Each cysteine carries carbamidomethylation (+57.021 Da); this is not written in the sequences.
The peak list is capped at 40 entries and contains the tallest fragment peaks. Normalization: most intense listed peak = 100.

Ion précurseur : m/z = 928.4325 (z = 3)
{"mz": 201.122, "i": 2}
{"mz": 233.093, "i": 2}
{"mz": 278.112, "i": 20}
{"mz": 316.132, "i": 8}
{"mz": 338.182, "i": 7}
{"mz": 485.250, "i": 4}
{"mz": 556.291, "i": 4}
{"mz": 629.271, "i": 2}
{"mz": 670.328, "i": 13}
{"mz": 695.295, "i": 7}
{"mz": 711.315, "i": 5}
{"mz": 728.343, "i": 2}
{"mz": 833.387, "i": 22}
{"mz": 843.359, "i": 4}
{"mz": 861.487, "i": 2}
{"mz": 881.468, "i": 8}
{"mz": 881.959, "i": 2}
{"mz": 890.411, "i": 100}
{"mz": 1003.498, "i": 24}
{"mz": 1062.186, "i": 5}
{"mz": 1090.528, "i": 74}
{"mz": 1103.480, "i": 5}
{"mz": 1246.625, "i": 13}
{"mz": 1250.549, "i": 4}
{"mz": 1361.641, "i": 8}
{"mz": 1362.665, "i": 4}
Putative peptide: YNFGFVDPYFTADGVSLGYNAFYR, 0.99
Mods: none | Elemental formula: C134H175N29O37 | Theoretical neutral mass: 2782.2704 Da | Precursor mass error: +1.9 ppm | Matched intensity: 89% | Backbone bonds with an ion: 16 of 23 | Neutral mass: 2782.276 Da
Explained peaks: 201.122 -> internal SL; 278.112 -> b2; 338.182 -> y2; 485.250 -> y3; 556.291 -> y4; 629.271 -> b5; 670.328 -> y5; 711.315 -> b6-NH3; 728.343 -> b6; 833.387 -> y6; 843.359 -> b7; 890.411 -> y7; 1003.498 -> y8; 1090.528 -> y9; 1103.480 -> b9; 1246.625 -> y11; 1250.549 -> b10; 1361.641 -> y12

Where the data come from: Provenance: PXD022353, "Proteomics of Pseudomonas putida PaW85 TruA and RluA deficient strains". The sample comes from Pseudomonas putida KT2440. Experimental condition: strain: PaW85 (KT2440 isogenic); material: whole cells; genotype: rluA deletion; medium: M9 glucose + casamino acids; time: mid-log phase. For digestion, trypsin was used. The experiment used LTQ Orbitrap XL as its mass spectrometer.